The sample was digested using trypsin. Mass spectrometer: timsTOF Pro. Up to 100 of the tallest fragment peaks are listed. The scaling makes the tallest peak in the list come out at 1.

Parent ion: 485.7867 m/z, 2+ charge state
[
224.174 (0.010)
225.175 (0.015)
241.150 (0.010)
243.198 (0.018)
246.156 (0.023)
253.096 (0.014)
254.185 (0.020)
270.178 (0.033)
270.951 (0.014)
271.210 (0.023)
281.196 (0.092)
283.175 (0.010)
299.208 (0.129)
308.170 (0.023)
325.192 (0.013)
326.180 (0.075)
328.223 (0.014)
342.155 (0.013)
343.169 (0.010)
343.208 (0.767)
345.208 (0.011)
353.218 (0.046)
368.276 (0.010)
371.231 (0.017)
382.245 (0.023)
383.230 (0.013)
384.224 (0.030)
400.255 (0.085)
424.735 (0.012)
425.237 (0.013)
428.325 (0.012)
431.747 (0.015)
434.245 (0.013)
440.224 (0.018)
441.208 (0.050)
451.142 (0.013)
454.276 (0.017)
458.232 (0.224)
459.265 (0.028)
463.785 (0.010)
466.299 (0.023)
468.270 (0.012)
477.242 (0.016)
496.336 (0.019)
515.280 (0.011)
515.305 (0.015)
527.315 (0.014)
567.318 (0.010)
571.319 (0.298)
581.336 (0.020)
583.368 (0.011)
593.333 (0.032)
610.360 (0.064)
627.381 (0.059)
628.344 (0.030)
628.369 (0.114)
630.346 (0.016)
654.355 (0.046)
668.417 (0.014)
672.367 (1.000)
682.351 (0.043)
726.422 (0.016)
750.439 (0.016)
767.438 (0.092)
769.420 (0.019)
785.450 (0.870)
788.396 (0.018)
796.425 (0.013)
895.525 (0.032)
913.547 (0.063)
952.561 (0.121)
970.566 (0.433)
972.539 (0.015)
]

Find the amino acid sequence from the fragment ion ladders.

Precursor (2+) at m/z 485.7867: neutral mass 969.559 Da.

y ladder from the C-terminus, baseline water + proton = 19.018:
y2 246.156: +227.138 = possibly A + R, or L/I + N, or Q + V
y3 343.208: +97.052 = P
y4 458.232: +115.024 = D
y5 571.319: +113.087 = L/I
y6 672.367: +101.048 = T
y7 785.450: +113.083 = L/I
y8 913.547: +128.097 = K
Whole peptide (MH+) minus the last y ion: 57.02 = G

b series, read from the N-terminus, starting from a proton (1.007):
b? 299.208: +298.201 = a stretch of undetermined residues
b? 400.255: +101.047 = T
b? 628.369: +228.114 = possibly D + L/I, or E + V
Spacing between the final b ion and MH+ minus water: 324.19 = a stretch of undetermined residues

Sequence with mass gaps: GKLTLDP<gap 227.138>. I and L are not distinguished.

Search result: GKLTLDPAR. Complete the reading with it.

AR accounts for the 227.138 gap (calc. 227.138).
Calculated mass 969.561 Da; observed 969.559 Da.

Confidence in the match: very high
Peak assignments: 246.156 y2+; 271.210 a3+; 281.196 b3-H2O+; 299.208 b3+; 326.180 y3-NH3+; 328.223 internal-LTL; 343.208 y3+; 382.245 b4-H2O+; 383.230 b4-NH3+; 384.224 y7-H2O++; 400.255 b4+; 440.224 y4-H2O+; 441.208 y4-NH3+; 458.232 y4+; 571.319 y5+; 610.360 b6-H2O+; 628.369 b6+; 654.355 y6-H2O+; 672.367 y6+; 767.438 y7-H2O+; 785.450 y7+; 913.547 y8+; 970.566 prec+